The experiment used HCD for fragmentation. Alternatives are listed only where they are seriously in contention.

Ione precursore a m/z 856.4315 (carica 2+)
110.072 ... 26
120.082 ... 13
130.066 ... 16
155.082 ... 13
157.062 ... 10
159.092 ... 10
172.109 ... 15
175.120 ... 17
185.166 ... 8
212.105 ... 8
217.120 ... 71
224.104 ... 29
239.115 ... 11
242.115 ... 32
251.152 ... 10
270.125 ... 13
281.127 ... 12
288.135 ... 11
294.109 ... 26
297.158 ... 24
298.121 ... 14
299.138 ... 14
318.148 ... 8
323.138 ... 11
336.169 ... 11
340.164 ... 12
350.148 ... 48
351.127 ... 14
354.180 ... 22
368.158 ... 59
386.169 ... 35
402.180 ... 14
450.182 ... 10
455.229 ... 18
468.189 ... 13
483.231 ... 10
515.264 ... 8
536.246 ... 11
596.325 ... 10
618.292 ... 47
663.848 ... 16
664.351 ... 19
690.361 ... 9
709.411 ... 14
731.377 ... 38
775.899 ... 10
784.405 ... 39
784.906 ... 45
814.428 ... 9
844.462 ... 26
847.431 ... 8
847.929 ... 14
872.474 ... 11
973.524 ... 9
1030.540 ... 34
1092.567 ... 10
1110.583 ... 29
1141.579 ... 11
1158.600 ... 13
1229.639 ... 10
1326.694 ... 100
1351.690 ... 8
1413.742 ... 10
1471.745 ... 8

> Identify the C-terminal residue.
T = threonine.

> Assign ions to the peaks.
y11 1326.69; y2 217.12; b5-H2O 368.16; y5 618.29; y14++ iso1 784.91; y14++ 784.41; y6 731.38; b5 386.17; y8 1030.54; b3 242.12; b3-H2O 224.10; y7 844.46; imm H 110.07; int(PAQ) 297.16; y3 354.18; y11++ iso1 664.35; y4 455.23; y11++ 663.85; prec-H2O++ iso1 847.93; int(PAQWLL) 709.41; b4 299.14; int(YTH) 402.18; int(GP) 155.08; y9 1158.60; b4-H2O 281.13; y9-NH3 1141.58; b7-H2O 536.25; int(TH) 239.12; y3-H2O 336.17; y10 1229.64; int(PAQWL) 596.33; imm W 159.09; int(LYTH) 515.26; prec-H2O++ 847.43; int(GPG) 212.11

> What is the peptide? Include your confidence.
SGPGSPAQWLLYTHPT
Posterior probability: 99%